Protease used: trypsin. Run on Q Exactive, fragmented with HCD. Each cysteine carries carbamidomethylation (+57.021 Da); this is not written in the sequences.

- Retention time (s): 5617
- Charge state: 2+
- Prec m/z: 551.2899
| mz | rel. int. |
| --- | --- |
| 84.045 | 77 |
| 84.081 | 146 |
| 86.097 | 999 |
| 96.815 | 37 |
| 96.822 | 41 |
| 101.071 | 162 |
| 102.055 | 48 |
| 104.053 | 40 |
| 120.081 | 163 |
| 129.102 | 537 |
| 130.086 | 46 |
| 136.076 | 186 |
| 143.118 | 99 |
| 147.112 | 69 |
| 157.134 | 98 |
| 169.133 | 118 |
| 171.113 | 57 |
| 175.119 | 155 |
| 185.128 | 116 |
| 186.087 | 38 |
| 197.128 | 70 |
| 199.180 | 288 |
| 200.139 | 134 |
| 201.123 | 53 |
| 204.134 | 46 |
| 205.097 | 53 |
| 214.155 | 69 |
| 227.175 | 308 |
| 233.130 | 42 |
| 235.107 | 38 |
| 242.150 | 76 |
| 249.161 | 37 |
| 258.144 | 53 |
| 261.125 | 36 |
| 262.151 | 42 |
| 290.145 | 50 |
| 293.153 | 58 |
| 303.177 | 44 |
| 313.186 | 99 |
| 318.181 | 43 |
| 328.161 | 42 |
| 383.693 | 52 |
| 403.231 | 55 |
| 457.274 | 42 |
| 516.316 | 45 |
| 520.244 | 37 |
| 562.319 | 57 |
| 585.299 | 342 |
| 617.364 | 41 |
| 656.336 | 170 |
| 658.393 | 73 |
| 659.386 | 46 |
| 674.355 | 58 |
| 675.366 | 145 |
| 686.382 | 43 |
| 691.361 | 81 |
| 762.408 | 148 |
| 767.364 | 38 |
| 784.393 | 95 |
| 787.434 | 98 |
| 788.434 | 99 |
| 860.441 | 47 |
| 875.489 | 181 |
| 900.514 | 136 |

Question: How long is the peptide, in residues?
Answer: Length: 10 residues.

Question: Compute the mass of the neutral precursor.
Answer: Computed: 1100.565 Da. Method: (m/z − 1.00728) × 2.

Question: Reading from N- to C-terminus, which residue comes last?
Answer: R, arginine.

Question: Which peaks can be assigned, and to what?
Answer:
  175.12 y1 +R
  262.15 y2 +S
  585.30 y5 +PPE
  293.15 y5(2+)
  656.34 y6 +A
  784.39 y7 +Q
  205.10 b2 +FG
  318.18 b3 +I
  767.36 y7-NH3
  383.69 y7-H2O(2+)
  313.19 int(IQA)
  84.05 Imm-E-H2O
  86.10 Imm-L/I
  101.07 Imm-Q
  102.06 Imm-E
  120.08 Imm-F

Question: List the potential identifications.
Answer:
* FGIQAPPESR (very high)

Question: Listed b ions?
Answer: b2 and b3.

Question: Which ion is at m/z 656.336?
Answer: The peak at m/z 656.336 belongs to y6, i.e. the last 6 residues (APPESR), charge 1+.

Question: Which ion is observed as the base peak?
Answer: The peak at m/z 86.097 belongs to Imm-L/I, i.e. the immonium ion of leucine or isoleucine.

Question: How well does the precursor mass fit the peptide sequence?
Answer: The expected m/z is 551.2880, making the error +3.4 ppm.